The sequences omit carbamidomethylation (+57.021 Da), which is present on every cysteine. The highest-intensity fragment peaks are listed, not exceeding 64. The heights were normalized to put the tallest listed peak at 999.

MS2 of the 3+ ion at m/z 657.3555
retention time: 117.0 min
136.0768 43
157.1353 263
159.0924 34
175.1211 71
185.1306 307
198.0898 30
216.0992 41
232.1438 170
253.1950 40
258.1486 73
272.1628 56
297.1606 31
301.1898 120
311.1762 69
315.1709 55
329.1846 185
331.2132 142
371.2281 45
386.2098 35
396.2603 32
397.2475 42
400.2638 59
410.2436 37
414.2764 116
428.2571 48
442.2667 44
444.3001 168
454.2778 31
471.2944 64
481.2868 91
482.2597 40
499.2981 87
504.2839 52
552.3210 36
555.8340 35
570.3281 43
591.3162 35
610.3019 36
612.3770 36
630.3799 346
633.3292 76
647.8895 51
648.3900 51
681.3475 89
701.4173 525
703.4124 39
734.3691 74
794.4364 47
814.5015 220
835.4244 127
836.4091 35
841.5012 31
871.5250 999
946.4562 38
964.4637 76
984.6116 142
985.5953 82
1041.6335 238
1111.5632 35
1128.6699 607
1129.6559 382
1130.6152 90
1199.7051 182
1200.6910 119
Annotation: 175.1211 -> y1+ +R | 504.2839 -> y4+ +ESL | 633.3292 -> y5+ +E | 734.3691 -> y6+ +T | 835.4244 -> y7+ +T | 964.4637 -> y8+ +E | 946.4562 -> y8-H2O+ | 841.5012 -> b8-H2O+
Candidate: K[Carbamyl]LFIGGLSFETTEESLR, toss-up
Neutral mass: 1969.045 Da

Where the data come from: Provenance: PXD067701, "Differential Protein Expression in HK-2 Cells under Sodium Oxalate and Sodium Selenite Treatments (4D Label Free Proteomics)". Sample organism: Homo sapiens. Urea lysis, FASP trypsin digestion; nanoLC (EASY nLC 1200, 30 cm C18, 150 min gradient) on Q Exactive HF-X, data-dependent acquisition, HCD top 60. Experimental condition: strain: HK-2; material: cells. The protease used was trypsin. Frag. method: HCD.